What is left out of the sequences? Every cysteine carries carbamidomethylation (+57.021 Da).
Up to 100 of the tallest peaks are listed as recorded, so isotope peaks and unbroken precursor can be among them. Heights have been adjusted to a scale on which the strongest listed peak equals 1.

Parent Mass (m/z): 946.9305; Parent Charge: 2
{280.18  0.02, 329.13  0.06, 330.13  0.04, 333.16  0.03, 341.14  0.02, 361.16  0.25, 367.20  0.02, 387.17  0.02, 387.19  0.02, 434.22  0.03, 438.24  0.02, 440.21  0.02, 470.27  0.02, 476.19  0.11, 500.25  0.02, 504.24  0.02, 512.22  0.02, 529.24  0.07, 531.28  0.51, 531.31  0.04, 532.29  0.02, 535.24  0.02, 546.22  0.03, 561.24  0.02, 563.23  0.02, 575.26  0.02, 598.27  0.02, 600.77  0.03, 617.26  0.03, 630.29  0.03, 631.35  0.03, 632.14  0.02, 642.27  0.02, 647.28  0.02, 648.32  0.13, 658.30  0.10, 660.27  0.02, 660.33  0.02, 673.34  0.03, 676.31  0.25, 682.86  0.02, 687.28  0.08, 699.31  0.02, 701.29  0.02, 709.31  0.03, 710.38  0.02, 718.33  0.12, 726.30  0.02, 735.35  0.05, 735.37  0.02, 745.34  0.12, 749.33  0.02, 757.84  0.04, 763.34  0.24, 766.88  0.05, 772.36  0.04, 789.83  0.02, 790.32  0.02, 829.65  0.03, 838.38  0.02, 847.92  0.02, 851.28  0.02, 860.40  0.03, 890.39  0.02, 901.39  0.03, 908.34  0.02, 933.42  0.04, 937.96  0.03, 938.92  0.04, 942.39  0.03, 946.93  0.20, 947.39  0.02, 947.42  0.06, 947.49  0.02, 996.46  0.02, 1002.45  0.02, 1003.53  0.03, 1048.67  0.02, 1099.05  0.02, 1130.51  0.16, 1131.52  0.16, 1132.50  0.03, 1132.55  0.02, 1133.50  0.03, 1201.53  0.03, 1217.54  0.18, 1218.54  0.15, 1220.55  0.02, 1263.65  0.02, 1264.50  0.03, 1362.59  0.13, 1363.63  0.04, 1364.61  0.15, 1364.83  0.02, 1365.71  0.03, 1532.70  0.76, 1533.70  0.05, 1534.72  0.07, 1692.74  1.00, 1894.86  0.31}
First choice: TVCPAFSPENCVPGTEK [99%]
Formula: C80H125N21O28S2 | Monoisotopic mass: 1891.8444 Da | Error: +1.1 ppm | Cleavages seen: 9 of 16 | Neutral mass: 1891.846 Da
Fragment matches: 329.13 [int(CPA)], 333.16 [a3], 341.14 [int(PEN)], 361.16 [b3], 434.22 [y4], 476.19 [int(CPAF)], 500.25 [int(PAFSP)], 529.24 [b5], 531.28 [y5], 648.32 [a6], 658.30 [b6-H2O], 676.31 [b6], 718.33 [y13++], 735.35 [a7], 745.34 [b7-H2O], 757.84 [y14-H2O++], 763.34 [b7], 772.36 [y7-H2O], 860.40 [b8], 946.93 [prec++], 1130.51 [y10], 1131.52 [y10 isotope], 1217.54 [y11], 1218.54 [y11 isotope], 1362.59 [b12], 1364.61 [y12], 1532.70 [y14], 1533.70 [y14 isotope], 1692.74 [y15]

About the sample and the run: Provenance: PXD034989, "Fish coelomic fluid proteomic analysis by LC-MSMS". The digest was prepared with trypsin. Spectrometer: timsTOF Pro.